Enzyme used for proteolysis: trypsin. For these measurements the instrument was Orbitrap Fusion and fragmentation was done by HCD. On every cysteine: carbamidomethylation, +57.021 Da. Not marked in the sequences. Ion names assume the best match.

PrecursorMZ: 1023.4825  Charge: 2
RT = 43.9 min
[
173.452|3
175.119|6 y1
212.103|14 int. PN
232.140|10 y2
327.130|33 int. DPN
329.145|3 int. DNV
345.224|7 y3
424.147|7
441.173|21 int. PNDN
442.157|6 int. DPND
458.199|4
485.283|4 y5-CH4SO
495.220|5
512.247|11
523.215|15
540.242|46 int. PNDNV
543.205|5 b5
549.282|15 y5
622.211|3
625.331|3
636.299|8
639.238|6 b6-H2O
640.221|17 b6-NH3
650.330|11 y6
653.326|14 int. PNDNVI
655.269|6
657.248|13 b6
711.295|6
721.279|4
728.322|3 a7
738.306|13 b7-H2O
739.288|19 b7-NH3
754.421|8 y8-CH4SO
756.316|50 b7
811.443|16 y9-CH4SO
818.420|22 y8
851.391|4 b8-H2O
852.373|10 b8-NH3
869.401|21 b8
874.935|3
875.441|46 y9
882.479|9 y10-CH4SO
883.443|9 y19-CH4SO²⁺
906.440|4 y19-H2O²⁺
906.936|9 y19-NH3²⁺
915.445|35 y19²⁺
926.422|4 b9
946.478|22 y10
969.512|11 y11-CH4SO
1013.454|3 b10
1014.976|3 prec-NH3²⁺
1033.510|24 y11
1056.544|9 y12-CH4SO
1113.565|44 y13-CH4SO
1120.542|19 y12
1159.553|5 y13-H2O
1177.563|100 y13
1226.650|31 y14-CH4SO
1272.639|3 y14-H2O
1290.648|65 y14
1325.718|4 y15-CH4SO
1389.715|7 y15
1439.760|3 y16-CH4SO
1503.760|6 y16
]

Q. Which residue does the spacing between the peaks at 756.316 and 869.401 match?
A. The residue mass of leucine or isoleucine (L/I) is 113.084, which matches the gap of 113.085.

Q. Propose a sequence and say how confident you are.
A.
1) TDPNDNVIGSSAGPATGM[Oxidation]LGR - secure